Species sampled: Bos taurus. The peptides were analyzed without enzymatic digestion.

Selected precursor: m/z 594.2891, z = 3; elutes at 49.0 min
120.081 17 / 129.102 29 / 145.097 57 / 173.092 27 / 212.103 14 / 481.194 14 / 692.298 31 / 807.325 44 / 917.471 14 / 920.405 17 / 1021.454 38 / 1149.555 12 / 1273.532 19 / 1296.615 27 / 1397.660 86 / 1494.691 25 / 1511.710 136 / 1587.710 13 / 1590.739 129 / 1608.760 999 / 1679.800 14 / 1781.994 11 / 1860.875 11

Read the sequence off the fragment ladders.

Neutral mass 1779.845 Da (precursor m/z 594.2891, 3+).

The y ladder begins at 19.018 (water plus a proton) and is read from the C-terminus:
y(n) 692.298: +673.280 = a gap that this step does not resolve
y(n) 807.325: +115.027 = D
y(n) 920.405: +113.080 = L/I
y(n) 1021.454: +101.049 = T
y(n) 1149.555: +128.101 = K
y(n) 1296.615: +147.060 = F
y(n) 1397.660: +101.045 = T
y(n) 1511.710: +114.050 = N
y(n) 1608.760: +97.050 = P
y(n) 1679.800: +71.040 = A
The last y ion falls 101.05 short of MH+, which corresponds to T

Result: TAPNTFKTLD(673.280 Da), incomplete where a mass is shown. L is written for L/I.

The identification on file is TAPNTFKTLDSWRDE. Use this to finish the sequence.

- SWRDE: calculated 673.282, observed 673.280
Whole peptide: calculated 1779.843 Da, measured 1779.845.

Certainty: 99%
Peak assignments: {"y5": 692.298, "y6": 807.325, "y7": 920.405, "y8": 1021.454, "y9": 1149.555, "y10": 1296.615, "y11": 1397.660, "y12": 1511.710, "y13": 1608.760, "y14": 1679.800, "b2": 173.092, "y12-NH3": 1494.691, "y13-H2O": 1590.739, "a2": 145.097, "int. PN": 212.103, "F immonium": 120.081}